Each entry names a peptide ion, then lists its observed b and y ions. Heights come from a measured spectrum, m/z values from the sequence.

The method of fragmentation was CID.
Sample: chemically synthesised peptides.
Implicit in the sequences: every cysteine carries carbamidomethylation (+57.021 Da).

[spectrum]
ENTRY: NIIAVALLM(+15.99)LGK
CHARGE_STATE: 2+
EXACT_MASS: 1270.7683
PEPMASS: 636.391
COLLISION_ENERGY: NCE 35
204.134 (16) = y2
228.134 (24) = b2
317.218 (26) = y3
341.218 (33) = b3
345.715 (1) = y6^2
381.233 (16) = y7^2
412.255 (28) = b4
464.254 (100) = y4
466.286 (6) = y9^2
511.324 (40) = b5
522.828 (11) = y10^2
577.338 (60) = y5
579.370 (4) = y11^2
582.361 (29) = b6
690.422 (45) = y6
695.445 (35) = b7
761.459 (73) = y7
808.529 (62) = b8
860.527 (47) = y8
931.565 (79) = y9
955.565 (36) = b9
1044.649 (83) = y10
1068.649 (44) = b10
1125.670 (40) = b11
1157.733 (1) = y11

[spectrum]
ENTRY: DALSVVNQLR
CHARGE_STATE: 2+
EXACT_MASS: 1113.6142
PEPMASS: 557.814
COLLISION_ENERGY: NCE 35
175.119 (7) = y1
187.071 (6) = b2
288.203 (16) = y2
300.155 (17) = b3
315.190 (1) = y5^2
364.724 (1) = y6^2
387.187 (16) = b4
408.240 (2) = y7^2
416.262 (8) = y3
464.782 (34) = y8^2
486.256 (18) = b5
500.301 (2) = y9^2
530.305 (45) = y4
585.324 (16) = b6
629.373 (100) = y5
699.367 (3) = b7
728.441 (30) = y6
815.473 (59) = y7
827.426 (11) = b8
928.557 (3) = y8
940.510 (13) = b9
999.595 (1) = y9

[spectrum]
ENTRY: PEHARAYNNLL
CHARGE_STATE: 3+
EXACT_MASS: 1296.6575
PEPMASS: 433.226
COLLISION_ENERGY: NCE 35
132.102 (5) = y1
227.103 (2) = b2
245.186 (1) = y2
296.154 (1) = b5^2
359.229 (1) = y3
364.162 (1) = b3
413.204 (1) = b7^2
473.272 (1) = y4
527.247 (52) = b9^2
536.288 (10) = y9^2
583.789 (100) = b10^2
591.300 (1) = b5
636.335 (1) = y5
662.337 (1) = b6
825.400 (1) = b7
1053.486 (1) = b9

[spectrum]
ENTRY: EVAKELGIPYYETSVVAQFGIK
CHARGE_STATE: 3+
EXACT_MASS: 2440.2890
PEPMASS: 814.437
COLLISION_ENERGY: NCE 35
229.118 (1) = b2
260.197 (4) = y2
279.150 (1) = b5^2
300.155 (1) = b3
317.218 (7) = y3
332.195 (1) = y6^2
364.203 (1) = b7^2
420.745 (1) = b8^2
428.250 (2) = b4
431.263 (1) = y8^2
464.287 (16) = y4
469.271 (2) = b9^2
525.303 (3) = y10^2
550.803 (1) = b10^2
557.293 (1) = b5
589.824 (2) = y11^2
592.345 (36) = y5
632.335 (2) = b11^2
663.382 (69) = y6
670.377 (5) = b6
671.356 (5) = y12^2
696.856 (6) = b12^2
727.398 (5) = b7
747.380 (8) = b13^2
762.451 (97) = y7
790.896 (12) = b14^2
801.414 (69) = y14^2
840.430 (100) = b15^2
840.483 (100) = b8
857.956 (2) = y15^2
861.519 (26) = y8
886.467 (2) = y16^2
889.964 (25) = b16^2
925.483 (20) = b17^2
937.535 (2) = b9
948.551 (21) = y9
989.512 (16) = b18^2
1007.530 (3) = y18^2
1049.599 (16) = y10
1063.046 (20) = b19^2
1071.578 (2) = y19^2
1091.557 (27) = b20^2
1100.599 (8) = b10
1107.096 (1) = y20^2
1148.099 (51) = b21^2
1156.630 (2) = y21^2
1178.642 (7) = y11
1263.662 (3) = b11
1341.705 (2) = y12
1392.705 (2) = b12
1493.752 (1) = b13
1580.784 (1) = b14
1601.821 (1) = y14
1679.853 (1) = b15
1778.921 (1) = b16
1849.958 (1) = b17

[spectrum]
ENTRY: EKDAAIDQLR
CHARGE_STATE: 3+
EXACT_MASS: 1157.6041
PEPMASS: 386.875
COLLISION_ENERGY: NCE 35
144.605 (1) = y2^2
175.119 (7) = y1
187.090 (1) = b3^2
208.634 (3) = y3^2
258.127 (5) = b5^2
258.145 (5) = b2
266.148 (38) = y4^2
288.203 (25) = y2
314.669 (10) = b6^2
322.690 (39) = y5^2
358.208 (3) = y6^2
372.182 (6) = b7^2
373.172 (1) = b3
416.262 (23) = y3
436.211 (28) = b8^2
444.209 (1) = b4
451.241 (1) = y8^2
492.753 (6) = b9^2
515.246 (16) = b5
515.288 (16) = y9^2
531.289 (100) = y4
628.330 (4) = b6
644.373 (8) = y5
743.357 (1) = b7
786.447 (1) = y7
871.416 (1) = b8
901.474 (1) = y8

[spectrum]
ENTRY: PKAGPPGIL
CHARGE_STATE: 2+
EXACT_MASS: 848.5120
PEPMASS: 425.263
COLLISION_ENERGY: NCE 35
132.102 (5) = y1
226.137 (17) = b5^2
226.155 (17) = b2
245.186 (4) = y2
274.663 (1) = b6^2
297.192 (13) = b3
302.207 (2) = y3
303.174 (6) = b7^2
354.214 (8) = b4
359.716 (100) = b8^2
399.260 (7) = y4
451.266 (6) = b5
496.313 (21) = y5
548.319 (7) = b6
553.334 (4) = y6
605.341 (20) = b7
624.372 (19) = y7
718.425 (35) = b8
752.466 (6) = y8